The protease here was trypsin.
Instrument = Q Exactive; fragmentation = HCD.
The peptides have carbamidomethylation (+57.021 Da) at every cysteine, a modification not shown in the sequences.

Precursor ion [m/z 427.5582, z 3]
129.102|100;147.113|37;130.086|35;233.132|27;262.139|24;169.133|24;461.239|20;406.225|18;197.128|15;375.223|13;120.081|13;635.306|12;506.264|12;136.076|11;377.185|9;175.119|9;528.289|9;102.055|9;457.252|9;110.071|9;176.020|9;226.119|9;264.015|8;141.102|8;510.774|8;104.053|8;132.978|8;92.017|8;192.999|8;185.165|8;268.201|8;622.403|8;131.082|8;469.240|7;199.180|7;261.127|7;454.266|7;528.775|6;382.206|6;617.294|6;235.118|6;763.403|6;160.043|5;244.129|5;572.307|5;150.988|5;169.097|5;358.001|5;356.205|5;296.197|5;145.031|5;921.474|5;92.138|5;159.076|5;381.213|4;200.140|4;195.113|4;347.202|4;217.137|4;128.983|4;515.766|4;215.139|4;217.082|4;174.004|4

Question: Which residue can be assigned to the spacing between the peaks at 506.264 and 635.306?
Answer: Difference 129.042, in line with glutamate (E) (residue mass 129.043).

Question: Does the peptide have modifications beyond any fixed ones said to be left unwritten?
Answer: Yep: oxidation on M1.

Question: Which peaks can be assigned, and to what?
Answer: 102.055 [Imm-E]; 104.053 [Imm-M]; 129.102 [y1-H2O+]; 130.086 [y1-NH3+]; 147.113 [y1+]; 197.128 [b2-CH4SO+]; 233.132 [a2+]; 244.129 [y2-H2O+]; 261.127 [b2+]; 262.139 [y2+]; 296.197 [b3-CH4SO+]; 375.223 [y3+]; 382.206 [y6++]; 406.225 [precursor-CH4SO+++]; 454.266 [b5-CH4SO+]; 461.239 [y8++]; 506.264 [y4+]; 510.774 [y9++]; 617.294 [y5-H2O+]; 635.306 [y5+]; 763.403 [y6+]; 921.474 [y8+]

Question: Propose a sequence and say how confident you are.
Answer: M[Oxidation]LVSAKEMLDK
Estimated confidence: very strong, 99%

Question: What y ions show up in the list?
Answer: y1, y2, y3, y4, y5, y6, y8 and y9.